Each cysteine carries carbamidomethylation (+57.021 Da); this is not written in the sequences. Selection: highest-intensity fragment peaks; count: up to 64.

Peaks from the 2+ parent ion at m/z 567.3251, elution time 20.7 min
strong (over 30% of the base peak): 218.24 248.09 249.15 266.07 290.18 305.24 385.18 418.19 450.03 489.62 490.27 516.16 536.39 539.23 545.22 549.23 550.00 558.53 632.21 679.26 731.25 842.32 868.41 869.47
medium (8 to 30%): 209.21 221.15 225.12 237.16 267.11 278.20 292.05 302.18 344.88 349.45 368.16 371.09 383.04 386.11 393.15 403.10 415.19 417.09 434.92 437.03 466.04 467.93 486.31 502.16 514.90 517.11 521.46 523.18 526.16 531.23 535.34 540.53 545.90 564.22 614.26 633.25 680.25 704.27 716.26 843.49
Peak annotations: b2 266.07, y8 868.41, prec-H2O²⁺ 558.53, y3 305.24, y8 isotope 869.47, y7 731.25, y4 418.19, y2 218.24, b3-H2O 385.18, b2-H2O 248.09, y6 632.21, y5 531.23, b4 502.16, y8²⁺ 434.92, y6 isotope 633.25, b3 403.10, b6 716.26
Top candidate: HQHVTILSAK
Probability: 99%
Chemical formula: C50H84N16O14
Calculated mass: 1132.6353 Da
Backbone bonds with an ion: 7 of 9
From protein: scyllo-inositol 2-dehydrogenase (NAD(+)) (iolX, P40332)
Organism: Bacillus subtilis
Precursor neutral mass: 1132.636 Da

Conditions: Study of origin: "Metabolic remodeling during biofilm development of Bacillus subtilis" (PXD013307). Taxon: Bacillus subtilis subsp. subtilis NCIB 3610 = ATCC 6051 = DSM 10. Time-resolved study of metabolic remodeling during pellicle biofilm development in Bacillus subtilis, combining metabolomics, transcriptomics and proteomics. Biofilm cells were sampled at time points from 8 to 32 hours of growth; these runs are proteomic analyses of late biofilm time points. Experimental condition: strain: NCIB 3610; material: pellicle biofilm cells; time: 32 h. Proteins were proteolysed with trypsin. Fragmented using HCD. The fragment scans are low resolution (about ±0.5 m/z).